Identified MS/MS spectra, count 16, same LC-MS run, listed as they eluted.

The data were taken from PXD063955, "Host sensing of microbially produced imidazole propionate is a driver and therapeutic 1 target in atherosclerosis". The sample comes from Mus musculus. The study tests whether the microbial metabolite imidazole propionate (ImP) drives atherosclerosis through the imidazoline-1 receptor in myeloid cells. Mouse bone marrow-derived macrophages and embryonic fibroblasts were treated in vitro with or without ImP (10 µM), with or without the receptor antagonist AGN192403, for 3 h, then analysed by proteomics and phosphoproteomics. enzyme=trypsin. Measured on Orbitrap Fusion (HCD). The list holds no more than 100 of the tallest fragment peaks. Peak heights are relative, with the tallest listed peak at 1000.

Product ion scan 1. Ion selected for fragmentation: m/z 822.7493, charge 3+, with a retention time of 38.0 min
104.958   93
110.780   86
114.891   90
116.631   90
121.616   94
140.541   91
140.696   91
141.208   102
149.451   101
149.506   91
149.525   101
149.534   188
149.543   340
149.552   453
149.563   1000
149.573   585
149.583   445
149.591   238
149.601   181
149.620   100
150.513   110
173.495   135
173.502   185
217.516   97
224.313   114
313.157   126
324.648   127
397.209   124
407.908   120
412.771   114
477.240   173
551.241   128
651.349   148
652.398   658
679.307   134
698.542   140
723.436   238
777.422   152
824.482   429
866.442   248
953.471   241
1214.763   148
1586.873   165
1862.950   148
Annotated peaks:
y4	652.398
y5	723.436
y6	824.482
b3	651.349
b5	866.442
b6	953.471
Peptide: [+304.2071]-SVC[+57.0215]SQSSSNSSQVTAGSGK[+304.2071]
Probability: 0.90
Modified residues: a TMTpro tag on the N-terminus, carbamidomethylation on C3 and a TMTpro tag on K19 | Precursor error: -2.1 ppm | Observed mass: 2465.226 Da

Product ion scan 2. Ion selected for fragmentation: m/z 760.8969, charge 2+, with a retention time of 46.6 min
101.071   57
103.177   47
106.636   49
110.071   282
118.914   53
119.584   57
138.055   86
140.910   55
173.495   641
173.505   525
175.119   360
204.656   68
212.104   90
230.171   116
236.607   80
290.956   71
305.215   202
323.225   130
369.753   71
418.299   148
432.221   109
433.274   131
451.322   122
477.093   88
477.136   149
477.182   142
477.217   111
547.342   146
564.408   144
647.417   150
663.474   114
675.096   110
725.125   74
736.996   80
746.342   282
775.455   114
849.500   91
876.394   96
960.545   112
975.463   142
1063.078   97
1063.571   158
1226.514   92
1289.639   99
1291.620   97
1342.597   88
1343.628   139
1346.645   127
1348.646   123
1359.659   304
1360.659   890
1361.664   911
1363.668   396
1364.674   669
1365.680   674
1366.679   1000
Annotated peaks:
y1	175.119
y3	432.221
y6	746.342
b1	418.299
b2	547.342
b4	775.455
Q immonium	101.071
intact tag	305.215
Peptide: [+304.2071]-LEVEGQEQER
Probability: 0.90
Modified residues: a TMTpro tag on the N-terminus | Precursor error: -0.7 ppm | Observed mass: 1519.779 Da

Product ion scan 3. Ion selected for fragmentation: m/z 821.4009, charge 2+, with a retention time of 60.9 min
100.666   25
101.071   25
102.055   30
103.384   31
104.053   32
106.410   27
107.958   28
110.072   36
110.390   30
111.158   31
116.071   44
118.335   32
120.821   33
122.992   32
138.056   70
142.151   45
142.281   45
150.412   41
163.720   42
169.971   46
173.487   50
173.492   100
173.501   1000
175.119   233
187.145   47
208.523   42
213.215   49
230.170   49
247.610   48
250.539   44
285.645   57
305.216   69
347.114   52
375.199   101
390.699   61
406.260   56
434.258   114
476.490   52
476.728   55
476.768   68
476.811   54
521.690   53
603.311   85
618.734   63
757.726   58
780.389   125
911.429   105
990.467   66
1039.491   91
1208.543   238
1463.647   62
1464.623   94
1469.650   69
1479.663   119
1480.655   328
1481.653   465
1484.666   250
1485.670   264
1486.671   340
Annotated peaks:
y1	175.119
y3	375.199
y5	603.311
y8	990.467
y10	1208.543
b1	434.258
b4	780.389
b5	911.429
b6	1039.491
a1	406.260
Q immonium	101.071
E immonium	102.055
M immonium	104.053
intact tag	305.216
Peptide: [+304.2071]-ESMQMQVEAER
Probability: 0.99
Modified residues: a TMTpro tag on the N-terminus | Precursor error: +3.0 ppm | Observed mass: 1640.787 Da

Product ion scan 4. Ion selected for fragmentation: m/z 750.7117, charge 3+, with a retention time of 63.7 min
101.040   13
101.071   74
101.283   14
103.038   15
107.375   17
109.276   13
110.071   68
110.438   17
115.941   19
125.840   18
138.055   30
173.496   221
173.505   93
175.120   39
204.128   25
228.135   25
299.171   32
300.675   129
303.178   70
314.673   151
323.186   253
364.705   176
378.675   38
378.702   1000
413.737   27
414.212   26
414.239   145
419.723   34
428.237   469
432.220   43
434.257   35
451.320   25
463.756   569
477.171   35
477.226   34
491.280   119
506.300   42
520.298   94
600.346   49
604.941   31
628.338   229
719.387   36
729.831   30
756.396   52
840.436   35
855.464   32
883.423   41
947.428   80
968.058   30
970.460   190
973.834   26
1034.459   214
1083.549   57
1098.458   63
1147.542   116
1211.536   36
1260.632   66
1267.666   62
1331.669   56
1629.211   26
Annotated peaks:
y1	175.120
y2	303.178
y3	432.220
y9	1098.458
y10	1211.536
b1	434.257
b2	491.280
b3	628.338
b3²⁺	314.673
b4	756.396
b4²⁺	378.702
b5	855.464
b5²⁺	428.237
b6²⁺	463.756
b7²⁺	520.298
y3-H2O	414.212
y8-CH4SO	947.428
y9-CH4SO	1034.459
y10-CH4SO	1147.542
y11-CH4SO	1260.632
y12-CH4SO	1331.669
b5-NH3²⁺	419.723
a3	600.346
internal QV	228.135
internal QVA	299.171
Q immonium	101.071
H immonium	110.071
Peptide: [+304.2071]-EGHQVALLSGEM[+15.9949]M[+15.9949]VEQR
Probability: 0.99
Modified residues: a TMTpro tag on the N-terminus, oxidation on M12 and oxidation on M13 | Precursor error: +1.2 ppm | Observed mass: 2249.113 Da

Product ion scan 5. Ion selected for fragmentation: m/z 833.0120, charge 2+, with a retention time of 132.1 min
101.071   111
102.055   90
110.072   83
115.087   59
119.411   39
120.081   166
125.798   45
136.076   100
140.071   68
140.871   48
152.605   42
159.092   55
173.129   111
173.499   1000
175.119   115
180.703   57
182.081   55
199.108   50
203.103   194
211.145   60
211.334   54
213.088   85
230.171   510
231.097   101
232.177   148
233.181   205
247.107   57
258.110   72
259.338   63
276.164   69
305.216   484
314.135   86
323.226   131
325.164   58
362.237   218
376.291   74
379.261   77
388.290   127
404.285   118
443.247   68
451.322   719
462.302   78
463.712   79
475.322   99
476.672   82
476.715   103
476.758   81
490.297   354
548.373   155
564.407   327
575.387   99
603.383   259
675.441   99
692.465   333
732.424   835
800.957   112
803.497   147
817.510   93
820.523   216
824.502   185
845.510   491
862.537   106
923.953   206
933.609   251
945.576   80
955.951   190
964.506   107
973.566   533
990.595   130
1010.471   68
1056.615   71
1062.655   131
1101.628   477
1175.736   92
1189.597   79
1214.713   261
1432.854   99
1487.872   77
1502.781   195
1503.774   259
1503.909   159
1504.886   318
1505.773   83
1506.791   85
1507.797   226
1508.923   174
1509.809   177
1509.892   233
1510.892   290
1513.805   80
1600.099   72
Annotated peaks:
y1	451.322
y2	564.407
y3	692.465
y4	820.523
y5	933.609
y6	1062.655
y7	1175.736
b1	362.237
b2	490.297
b3	603.383
b4	732.424
b5	845.510
b6	973.566
b7	1101.628
b8	1214.713
y3-NH3	675.441
y4-NH3	803.497
a2	462.302
a3	575.387
a5	817.510
a6	945.576
prec-NH3²⁺	824.502
Q immonium	101.071
E immonium	102.055
intact tag	305.216
Peptide: [+304.2071]-GQLELQQLK[+304.2071]
Probability: 0.99
Modified residues: a TMTpro tag on the N-terminus and a TMTpro tag on K9 | Precursor error: -1.4 ppm | Observed mass: 1664.009 Da

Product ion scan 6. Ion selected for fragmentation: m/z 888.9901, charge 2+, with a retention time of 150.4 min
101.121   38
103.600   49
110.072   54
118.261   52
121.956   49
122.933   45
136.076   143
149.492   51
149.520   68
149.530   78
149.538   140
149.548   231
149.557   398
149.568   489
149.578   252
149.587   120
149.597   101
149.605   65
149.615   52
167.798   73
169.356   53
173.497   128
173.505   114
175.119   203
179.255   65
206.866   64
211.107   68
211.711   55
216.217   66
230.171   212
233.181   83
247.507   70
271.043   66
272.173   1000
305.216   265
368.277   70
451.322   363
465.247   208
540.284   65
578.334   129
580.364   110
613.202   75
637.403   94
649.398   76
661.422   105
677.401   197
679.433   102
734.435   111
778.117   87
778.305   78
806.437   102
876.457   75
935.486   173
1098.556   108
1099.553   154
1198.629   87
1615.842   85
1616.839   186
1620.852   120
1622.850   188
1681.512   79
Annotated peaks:
y1	451.322
y2	580.364
y3	679.433
b1	465.247
b2	578.334
b3	677.401
b4	806.437
b5	935.486
b6	1098.556
y3-H2O	661.422
Y immonium	136.076
intact tag	305.216
Peptide: [+304.2071]-C[+57.0215]LVEEYVEK[+304.2071]
Probability: 0.99
Modified residues: a TMTpro tag on the N-terminus, carbamidomethylation on C1 and a TMTpro tag on K9 | Precursor error: +1.8 ppm | Observed mass: 1775.966 Da

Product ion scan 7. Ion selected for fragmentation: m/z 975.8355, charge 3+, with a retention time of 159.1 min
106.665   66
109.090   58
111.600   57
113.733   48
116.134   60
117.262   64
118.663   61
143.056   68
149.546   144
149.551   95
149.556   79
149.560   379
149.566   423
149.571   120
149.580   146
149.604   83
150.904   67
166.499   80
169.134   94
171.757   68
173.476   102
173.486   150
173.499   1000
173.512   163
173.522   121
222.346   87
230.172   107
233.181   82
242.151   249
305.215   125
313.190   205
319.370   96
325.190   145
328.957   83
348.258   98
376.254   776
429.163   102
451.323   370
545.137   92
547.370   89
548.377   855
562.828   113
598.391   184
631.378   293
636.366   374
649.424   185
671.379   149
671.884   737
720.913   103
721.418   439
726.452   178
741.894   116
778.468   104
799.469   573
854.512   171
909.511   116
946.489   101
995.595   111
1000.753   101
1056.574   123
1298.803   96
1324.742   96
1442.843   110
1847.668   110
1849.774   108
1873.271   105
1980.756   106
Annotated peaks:
y1	451.323
y2	548.377
y3	649.424
y4	778.468
y5	909.511
y6	1056.574
b1	376.254
b4	631.378
b6	799.469
b8	995.595
a1	348.258
internal PVQ	325.190
intact tag	305.215
Peptide: [+304.2071]-APGTPAPVQEENDSTAFMETPK[+304.2071]
Probability: 0.90
Modified residues: a TMTpro tag on the N-terminus and a TMTpro tag on K22 | Precursor error: +4.2 ppm | Observed mass: 2924.485 Da

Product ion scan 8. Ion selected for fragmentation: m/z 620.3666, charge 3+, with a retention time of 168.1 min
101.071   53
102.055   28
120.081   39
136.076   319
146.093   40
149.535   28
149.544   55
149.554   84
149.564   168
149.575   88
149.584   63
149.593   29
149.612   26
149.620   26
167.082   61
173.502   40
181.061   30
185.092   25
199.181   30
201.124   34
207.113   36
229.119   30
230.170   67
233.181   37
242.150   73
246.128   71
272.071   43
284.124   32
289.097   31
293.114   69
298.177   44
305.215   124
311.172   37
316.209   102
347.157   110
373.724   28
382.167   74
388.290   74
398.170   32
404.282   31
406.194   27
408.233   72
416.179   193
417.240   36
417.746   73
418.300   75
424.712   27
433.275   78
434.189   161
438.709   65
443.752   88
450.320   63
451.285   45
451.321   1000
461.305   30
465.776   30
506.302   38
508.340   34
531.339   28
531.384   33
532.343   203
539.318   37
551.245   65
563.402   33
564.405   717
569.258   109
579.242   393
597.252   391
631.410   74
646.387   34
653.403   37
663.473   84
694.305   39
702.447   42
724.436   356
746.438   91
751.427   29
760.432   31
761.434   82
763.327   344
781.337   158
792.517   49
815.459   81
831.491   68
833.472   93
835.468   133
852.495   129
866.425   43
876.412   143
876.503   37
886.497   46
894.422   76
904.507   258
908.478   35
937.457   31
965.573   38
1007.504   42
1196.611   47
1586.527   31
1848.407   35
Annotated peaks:
y1	451.321
y2	564.405
y3	663.473
y4	792.517
b1	433.275
b2	532.343
b3	631.410
b4	746.438
b5	833.472
b6	904.507
b8	1196.611
b5-H2O	815.459
b6-H2O	886.497
Q immonium	101.071
E immonium	102.055
Y immonium	136.076
intact tag	305.215
Peptide: [+304.2071]-QVVDSAYEVIK[+304.2071]
Probability: 0.99
Modified residues: a TMTpro tag on the N-terminus and a TMTpro tag on K11 | Precursor error: +4.4 ppm | Observed mass: 1858.078 Da

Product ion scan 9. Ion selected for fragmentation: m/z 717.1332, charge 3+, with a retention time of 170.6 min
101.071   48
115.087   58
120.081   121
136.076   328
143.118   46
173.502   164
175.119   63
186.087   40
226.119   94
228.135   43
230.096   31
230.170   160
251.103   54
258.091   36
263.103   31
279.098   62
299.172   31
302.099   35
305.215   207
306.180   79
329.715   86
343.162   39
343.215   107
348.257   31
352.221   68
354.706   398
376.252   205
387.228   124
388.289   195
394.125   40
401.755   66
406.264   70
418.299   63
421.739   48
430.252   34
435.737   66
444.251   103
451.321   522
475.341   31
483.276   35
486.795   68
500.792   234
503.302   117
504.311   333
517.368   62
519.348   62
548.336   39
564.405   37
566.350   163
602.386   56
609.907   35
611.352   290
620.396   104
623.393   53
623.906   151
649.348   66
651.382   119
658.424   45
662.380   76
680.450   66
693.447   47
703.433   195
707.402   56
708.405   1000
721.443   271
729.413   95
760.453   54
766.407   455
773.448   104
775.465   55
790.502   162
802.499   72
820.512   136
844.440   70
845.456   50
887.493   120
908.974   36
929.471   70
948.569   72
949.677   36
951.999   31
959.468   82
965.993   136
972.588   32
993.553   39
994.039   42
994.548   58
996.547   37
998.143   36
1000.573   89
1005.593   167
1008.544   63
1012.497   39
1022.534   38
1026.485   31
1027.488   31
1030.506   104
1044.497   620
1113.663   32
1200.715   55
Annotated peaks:
y1	451.321
y2	564.405
y3	693.447
y4	790.502
y8	1200.715
b1	418.299
b2	517.368
b3	949.677
b3²⁺	475.341
b6²⁺	623.906
b7²⁺	680.450
intact tag	305.215
Peptide: [+304.2071]-LVK[+304.2071]PAEIPELK[+304.2071]
Probability: 0.90
Modified residues: a TMTpro tag on the N-terminus, a TMTpro tag on K3 and a TMTpro tag on K11 | Precursor error: +3.4 ppm | Observed mass: 2148.378 Da
Further peaks fit a co-eluting peptide: [+304.2071]-AQFDYDPQK[+304.2071]DNLIPC[+57.0215]K[+304.2071], 4+, precursor 716.89. Ions: b2 504.311, y2 611.352, b3 651.382, y3 708.405, b4 766.407, b5 929.471, b6 1044.497

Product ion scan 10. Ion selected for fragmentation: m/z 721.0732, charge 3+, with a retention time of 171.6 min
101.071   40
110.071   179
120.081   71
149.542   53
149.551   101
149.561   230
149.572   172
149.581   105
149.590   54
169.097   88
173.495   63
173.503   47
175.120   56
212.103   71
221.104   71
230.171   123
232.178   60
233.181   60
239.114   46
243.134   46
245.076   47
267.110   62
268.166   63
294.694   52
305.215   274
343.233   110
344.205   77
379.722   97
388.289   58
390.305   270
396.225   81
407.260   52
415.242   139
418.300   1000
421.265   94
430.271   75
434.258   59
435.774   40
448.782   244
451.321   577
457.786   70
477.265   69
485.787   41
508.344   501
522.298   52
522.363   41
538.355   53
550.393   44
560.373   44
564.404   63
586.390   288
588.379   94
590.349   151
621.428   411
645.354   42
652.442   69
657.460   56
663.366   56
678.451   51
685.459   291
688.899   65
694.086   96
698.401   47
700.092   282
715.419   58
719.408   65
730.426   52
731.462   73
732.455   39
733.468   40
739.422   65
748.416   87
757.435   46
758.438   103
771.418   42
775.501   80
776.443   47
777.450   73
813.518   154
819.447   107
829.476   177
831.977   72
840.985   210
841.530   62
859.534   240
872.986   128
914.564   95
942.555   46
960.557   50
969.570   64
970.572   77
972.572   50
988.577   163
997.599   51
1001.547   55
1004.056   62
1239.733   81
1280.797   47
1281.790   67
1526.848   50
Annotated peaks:
y1	451.321
y2	588.379
y2²⁺	294.694
y3	748.416
y4	819.447
b2	477.265
b3	590.349
b5	758.438
b6	829.476
b7	942.555
y6-H2O	1001.547
a7	914.564
H immonium	110.071
intact tag	305.215
Peptide: [+304.2071]-GDLPAALEASIAC[+57.0215]HK[+304.2071]
Probability: 0.90
Modified residues: a TMTpro tag on the N-terminus, carbamidomethylation on C13 and a TMTpro tag on K15 | Precursor error: +5.5 ppm | Observed mass: 2160.198 Da

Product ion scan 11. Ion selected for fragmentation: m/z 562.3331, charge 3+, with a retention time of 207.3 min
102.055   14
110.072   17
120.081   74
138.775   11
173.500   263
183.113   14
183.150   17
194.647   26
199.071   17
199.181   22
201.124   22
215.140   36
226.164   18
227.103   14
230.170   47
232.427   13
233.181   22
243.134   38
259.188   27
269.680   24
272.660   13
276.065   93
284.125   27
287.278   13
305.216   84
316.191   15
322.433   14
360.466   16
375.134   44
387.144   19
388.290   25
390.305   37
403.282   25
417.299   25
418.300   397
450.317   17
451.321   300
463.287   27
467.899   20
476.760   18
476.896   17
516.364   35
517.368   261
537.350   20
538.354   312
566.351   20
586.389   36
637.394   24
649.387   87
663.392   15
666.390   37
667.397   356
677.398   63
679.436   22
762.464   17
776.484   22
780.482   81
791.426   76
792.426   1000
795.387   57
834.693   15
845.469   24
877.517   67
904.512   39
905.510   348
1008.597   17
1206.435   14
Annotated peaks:
y1	451.321
y1²⁺	226.164
y2	538.354
y2²⁺	269.680
y3	667.397
y4	780.482
y6	1008.597
b1	418.300
b2	517.368
b3	677.398
b4	792.426
b5	905.510
y3-H2O	649.387
y4-H2O	762.464
a1	390.305
a5	877.517
internal IE-CO	215.140
internal IE	243.134
internal C[+57.0215]D	276.065
internal VC[+57.0215]D	375.134
E immonium	102.055
intact tag	305.216
Peptide: [+304.2071]-IVC[+57.0215]DLIESK[+304.2071]
Probability: 0.99
Modified residues: a TMTpro tag on the N-terminus, carbamidomethylation on C3 and a TMTpro tag on K9 | Precursor error: +2.9 ppm | Observed mass: 1683.977 Da

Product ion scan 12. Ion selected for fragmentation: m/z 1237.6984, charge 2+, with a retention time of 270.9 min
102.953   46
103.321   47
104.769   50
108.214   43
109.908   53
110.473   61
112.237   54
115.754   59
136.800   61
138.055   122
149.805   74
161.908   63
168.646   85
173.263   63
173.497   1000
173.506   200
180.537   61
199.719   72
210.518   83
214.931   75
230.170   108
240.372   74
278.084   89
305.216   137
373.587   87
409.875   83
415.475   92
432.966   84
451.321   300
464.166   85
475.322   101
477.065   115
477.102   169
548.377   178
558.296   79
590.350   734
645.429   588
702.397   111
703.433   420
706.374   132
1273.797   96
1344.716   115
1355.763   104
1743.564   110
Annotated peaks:
y1	451.321
y2	548.377
y3	645.429
b2	475.322
b3	590.350
b4	703.433
intact tag	305.216
Peptide: [+304.2071]-GLDIPEVDLVVQSC[+57.0215]PPK[+304.2071]
Probability: 0.90
Modified residues: a TMTpro tag on the N-terminus, carbamidomethylation on C14 and a TMTpro tag on K17 | Precursor error: +3.0 ppm | Observed mass: 2473.382 Da

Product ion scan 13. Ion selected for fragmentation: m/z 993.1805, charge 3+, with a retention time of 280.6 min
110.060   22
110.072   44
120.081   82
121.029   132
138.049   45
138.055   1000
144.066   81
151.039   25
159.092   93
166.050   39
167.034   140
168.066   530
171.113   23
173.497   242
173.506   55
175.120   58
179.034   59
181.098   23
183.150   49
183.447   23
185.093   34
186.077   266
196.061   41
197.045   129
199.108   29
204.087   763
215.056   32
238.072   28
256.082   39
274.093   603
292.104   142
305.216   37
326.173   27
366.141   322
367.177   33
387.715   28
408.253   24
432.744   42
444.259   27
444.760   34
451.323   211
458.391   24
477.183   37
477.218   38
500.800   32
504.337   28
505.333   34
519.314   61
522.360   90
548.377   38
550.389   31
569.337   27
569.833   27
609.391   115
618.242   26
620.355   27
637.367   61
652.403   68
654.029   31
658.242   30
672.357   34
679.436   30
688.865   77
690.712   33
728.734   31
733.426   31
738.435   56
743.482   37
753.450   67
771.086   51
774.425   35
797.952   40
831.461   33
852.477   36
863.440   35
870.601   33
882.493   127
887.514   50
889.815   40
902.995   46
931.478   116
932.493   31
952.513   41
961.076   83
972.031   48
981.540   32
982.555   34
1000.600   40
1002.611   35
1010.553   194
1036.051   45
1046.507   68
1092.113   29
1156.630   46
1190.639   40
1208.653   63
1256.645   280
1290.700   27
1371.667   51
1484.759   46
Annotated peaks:
y1	175.120
y5	672.357
y8	931.478
y9	1046.507
y11	1256.645
y12	1371.667
y13	1484.759
b2	505.333
b3	652.403
b4	753.450
b5	882.493
b6	1010.553
b8	1208.653
b8-H2O	1190.639
a6	982.555
H immonium	110.072
F immonium	120.081
W immonium	159.092
intact tag	305.216
Peptide: [+304.2071]-TVFTEQPTWVIDPIDGTTNFVHR
Probability: 0.99
Modified residues: a TMTpro tag on the N-terminus | Precursor error: -3.7 ppm | Observed mass: 2976.520 Da

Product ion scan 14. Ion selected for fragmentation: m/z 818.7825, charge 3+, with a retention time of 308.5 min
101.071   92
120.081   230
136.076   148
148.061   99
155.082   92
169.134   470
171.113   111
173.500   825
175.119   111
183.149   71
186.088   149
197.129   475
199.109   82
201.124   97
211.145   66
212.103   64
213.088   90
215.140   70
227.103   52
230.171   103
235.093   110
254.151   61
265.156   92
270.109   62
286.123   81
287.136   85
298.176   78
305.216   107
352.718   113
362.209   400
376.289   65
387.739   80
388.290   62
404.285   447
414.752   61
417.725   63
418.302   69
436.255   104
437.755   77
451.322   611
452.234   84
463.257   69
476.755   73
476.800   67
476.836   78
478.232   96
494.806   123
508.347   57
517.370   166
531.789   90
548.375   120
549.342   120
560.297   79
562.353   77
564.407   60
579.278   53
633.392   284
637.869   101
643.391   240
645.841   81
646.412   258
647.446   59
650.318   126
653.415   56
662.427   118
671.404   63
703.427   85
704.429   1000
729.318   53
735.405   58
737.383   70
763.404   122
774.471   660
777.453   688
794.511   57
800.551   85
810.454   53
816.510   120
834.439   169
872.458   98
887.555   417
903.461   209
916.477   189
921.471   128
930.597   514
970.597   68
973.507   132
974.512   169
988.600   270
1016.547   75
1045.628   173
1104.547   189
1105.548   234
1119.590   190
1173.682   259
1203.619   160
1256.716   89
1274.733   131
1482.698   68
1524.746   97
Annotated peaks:
y1	148.061
y2	235.093
y16	1524.746
b1	404.285
b3	562.353
b4	633.392
b5	704.429
b7	930.597
a1	376.289
Q immonium	101.071
intact tag	305.216
Peptide: [+304.2071]-VTGAALIPPPGETALASLGQASE
Probability: 0.90
Modified residues: a TMTpro tag on the N-terminus | Precursor error: -3.3 ppm | Observed mass: 2453.326 Da

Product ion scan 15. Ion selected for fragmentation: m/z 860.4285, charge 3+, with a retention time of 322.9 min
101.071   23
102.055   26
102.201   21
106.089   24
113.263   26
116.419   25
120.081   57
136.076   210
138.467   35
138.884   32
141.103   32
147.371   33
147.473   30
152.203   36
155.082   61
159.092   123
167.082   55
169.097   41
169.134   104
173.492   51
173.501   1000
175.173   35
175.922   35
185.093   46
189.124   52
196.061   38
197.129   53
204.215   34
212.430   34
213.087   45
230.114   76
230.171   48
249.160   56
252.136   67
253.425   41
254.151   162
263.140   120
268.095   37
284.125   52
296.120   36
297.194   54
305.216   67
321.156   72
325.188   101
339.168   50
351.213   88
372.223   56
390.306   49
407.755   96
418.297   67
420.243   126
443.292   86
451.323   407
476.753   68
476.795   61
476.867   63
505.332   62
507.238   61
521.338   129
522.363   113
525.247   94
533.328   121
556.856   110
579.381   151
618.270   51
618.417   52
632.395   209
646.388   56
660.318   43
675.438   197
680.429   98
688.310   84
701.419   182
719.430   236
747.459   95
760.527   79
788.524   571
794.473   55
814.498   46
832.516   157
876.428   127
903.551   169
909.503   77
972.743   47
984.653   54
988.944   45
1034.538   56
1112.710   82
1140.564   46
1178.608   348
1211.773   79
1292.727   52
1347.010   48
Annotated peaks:
y2	189.124
y8	876.428
b1	420.243
b2	533.328
b3	632.395
b4	719.430
b5	832.516
b6	903.551
b8	1178.608
b4-H2O	701.419
b5-H2O	814.498
a2	505.332
internal PGP	252.136
internal DPA	284.125
internal PGPS	339.168
internal PGPSW	525.247
internal PGPSWY	688.310
Q immonium	101.071
Y immonium	136.076
W immonium	159.092
intact tag	305.216
Peptide: [+304.2071]-DLVSLAC[+57.0215]DPATQQPGPSWYLG
Probability: 0.90
Modified residues: a TMTpro tag on the N-terminus and carbamidomethylation on C7 | Precursor error: -2.4 ppm | Observed mass: 2578.264 Da

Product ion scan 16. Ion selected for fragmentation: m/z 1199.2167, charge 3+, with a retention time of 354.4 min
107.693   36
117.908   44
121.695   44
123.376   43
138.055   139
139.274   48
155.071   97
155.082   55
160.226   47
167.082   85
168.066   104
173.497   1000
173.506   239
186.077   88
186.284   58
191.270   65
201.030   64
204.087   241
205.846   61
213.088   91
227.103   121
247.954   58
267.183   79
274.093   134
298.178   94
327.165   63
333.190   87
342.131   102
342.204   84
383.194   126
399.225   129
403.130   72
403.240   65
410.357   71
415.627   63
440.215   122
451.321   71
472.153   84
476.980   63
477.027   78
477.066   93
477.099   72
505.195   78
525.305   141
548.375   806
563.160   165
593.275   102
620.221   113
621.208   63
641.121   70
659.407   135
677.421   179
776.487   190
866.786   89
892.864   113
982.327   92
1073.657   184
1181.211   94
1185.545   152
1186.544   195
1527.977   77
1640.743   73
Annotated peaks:
y1	451.321
y2	548.375
y3	677.421
y4	776.487
y7	1073.657
b3	403.130
b4	563.160
y3-H2O	659.407
internal PSI	298.178
internal IVE	342.204
internal DPGL	383.194
internal LDGI	399.225
internal PGLDG	440.215
internal PEYD	505.195
internal PEYDD	620.221
Peptide: [+42.0106]-MDNC[+57.0215]YDPGLDGIPEYDDFEFSPSIVEPK[+304.2071]
Probability: 0.90
Modified residues: acetylation on the N-terminus, carbamidomethylation on C4 and a TMTpro tag on K28 | Precursor error: +7.3 ppm | Observed mass: 3594.628 Da